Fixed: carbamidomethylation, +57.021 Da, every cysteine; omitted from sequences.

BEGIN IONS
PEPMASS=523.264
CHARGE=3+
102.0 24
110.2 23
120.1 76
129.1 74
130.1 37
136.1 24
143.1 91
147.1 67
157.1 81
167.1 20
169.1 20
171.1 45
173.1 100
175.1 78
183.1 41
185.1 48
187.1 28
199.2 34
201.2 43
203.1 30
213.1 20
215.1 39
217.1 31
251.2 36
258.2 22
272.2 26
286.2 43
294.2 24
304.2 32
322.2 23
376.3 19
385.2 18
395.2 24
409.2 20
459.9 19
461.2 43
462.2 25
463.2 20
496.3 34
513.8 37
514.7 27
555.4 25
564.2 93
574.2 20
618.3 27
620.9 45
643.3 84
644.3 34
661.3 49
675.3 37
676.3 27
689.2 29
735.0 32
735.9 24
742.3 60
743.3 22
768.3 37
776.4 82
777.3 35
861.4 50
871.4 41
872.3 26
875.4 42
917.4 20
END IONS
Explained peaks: y1 +K = 147.1, y3 +DN = 376.3, y5 +TS = 564.2, y9^2+ = 496.3, y11^2+ +KD = 618.3, y1-18 = 129.1, imm(F) = 120.1
Peptide call: WFKDGKELTSDNK
Confidence: more likely than not
Alternative assignments: REVMGSKEPNAGHR - less likely
More than one sequence is compatible with the scan.
Precursor neutral mass: 1566.770 Da

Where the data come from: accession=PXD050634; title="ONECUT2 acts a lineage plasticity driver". Material from Homo sapiens was analysed. Digest: trypsin. Recorded on Orbitrap Fusion Lumos. Fragments were measured at unit resolution, so match them within 0.5 m/z.